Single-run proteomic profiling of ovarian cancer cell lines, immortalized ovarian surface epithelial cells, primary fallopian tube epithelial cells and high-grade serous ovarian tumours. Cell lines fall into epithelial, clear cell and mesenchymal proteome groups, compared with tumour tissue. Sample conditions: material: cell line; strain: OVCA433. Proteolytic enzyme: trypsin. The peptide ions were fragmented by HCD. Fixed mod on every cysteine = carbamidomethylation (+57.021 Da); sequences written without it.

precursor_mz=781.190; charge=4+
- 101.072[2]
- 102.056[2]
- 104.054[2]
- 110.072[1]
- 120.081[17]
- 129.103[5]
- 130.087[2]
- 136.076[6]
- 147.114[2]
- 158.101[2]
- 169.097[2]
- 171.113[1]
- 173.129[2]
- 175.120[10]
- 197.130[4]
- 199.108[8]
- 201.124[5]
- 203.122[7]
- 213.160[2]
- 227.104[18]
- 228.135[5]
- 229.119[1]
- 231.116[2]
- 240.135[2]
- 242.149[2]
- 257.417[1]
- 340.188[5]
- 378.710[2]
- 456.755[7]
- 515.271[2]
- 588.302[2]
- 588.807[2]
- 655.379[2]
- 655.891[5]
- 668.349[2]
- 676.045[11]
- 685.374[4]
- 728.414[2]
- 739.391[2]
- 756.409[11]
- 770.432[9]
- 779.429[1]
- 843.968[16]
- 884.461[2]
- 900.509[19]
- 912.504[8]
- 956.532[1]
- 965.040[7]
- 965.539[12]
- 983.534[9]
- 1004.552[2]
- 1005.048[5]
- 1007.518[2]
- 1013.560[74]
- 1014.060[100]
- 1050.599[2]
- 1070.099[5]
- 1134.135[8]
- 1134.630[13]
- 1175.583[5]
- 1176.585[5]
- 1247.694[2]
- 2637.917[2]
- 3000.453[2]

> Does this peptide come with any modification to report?
The answer is no.

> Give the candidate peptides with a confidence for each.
{"MVGQVLGAVGALPEIFTELEISYFLLRR": "99%"}

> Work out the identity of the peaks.
1014.060 y16(2+) 13C, 1013.560 y16(2+), 900.509 y14(2+), 227.104 PE internal, 120.081 immonium F, 843.968 y13(2+), 1134.630 y19(2+) 13C, 965.539 b11-H2O, 676.045 y16(3+), 756.409 b8, 175.120 y1, 983.534 b11, 770.432 y12(2+), 1134.135 y19(2+), 199.108 PE-CO internal, 912.504 b10, 965.040 y15(2+), 203.122 a2, 136.076 immonium Y, 340.188 LPE internal, 228.135 QV internal, 201.124 IS internal, 1005.048 y16-NH3(2+), 1070.099 y17(2+), 685.374 b7, 104.054 immonium M, 231.116 b2, 588.302 PEIFT internal, 1004.552 y16-H2O(2+), 1050.599 y8-NH3, 102.056 immonium E, 101.072 immonium Q, 213.160 VL internal, 668.349 b7-NH3, 1247.694 y22(2+), 515.271 b5, 739.391 b8-NH3, 173.129 IS-CO internal, 728.414 a8, 655.379 y10(2+), 242.149 LGA internal, 171.113 LG internal

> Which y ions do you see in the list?
y1, y10, y12, y13, y14, y15, y16, y17, y19 and y22.

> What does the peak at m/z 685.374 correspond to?
The ion b7 gives the peak at m/z 685.374; it corresponds to the first 7 residues (MVGQVLG), charge 1+.

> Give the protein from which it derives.
Eukaryotic translation initiation factor 2 subunit 3 (EIF2S3, P41091), residues 353 to 380.